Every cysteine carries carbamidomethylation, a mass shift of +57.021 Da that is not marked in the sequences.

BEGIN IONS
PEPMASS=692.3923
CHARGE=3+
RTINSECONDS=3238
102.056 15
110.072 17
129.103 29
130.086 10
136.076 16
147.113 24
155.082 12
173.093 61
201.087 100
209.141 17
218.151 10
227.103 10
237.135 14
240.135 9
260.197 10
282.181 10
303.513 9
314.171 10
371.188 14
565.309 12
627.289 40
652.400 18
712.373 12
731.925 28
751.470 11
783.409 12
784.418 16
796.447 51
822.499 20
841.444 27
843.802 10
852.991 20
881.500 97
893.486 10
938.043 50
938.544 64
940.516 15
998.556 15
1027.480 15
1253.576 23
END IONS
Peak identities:
- imm E, 102.056
- y1-H2O+, 129.103
- y1-NH3+, 130.086
- imm Y, 136.076
- y1+, 147.113
- internal-GP, 155.082
- a2+, 173.093
- b2+, 201.087
- y2+, 260.197
- b3+, 314.171
- y13++, 731.925
- y6+, 784.418
- y14++, 796.447
- y7+, 841.444
- y15++, 852.991
- y16++, 881.500
- y17++, 938.043
- y17++ 13C, 938.544
- y8+, 940.516
Candidates: {"AELGIEGRPVIVGPYTYLK": "99%"}
Theoretical neutral mass: 2074.1463 Da; Share of listed intensity explained: 68%; Source protein: 5-methyltetrahydropteroyltriglutamate--homocysteine methyltransferase (metE, A0ABT6TE41); Position in protein: 146-164; Neutral mass: 2074.155 Da; Order not fixed by the main ion series: A1-E2, G7-I11, P14-Y17

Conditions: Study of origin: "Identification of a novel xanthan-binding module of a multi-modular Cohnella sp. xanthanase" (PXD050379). The sample was sourced from Cohnella sp. Conditions of this sample: strain: 56 VKM B-36720; genome: JAZDQE000000000; material: culture supernatant (secretome); extract: in-gel tryptic digest. The protease here was trypsin. Mass spectrometer Q Exactive HF, fragmentation HCD.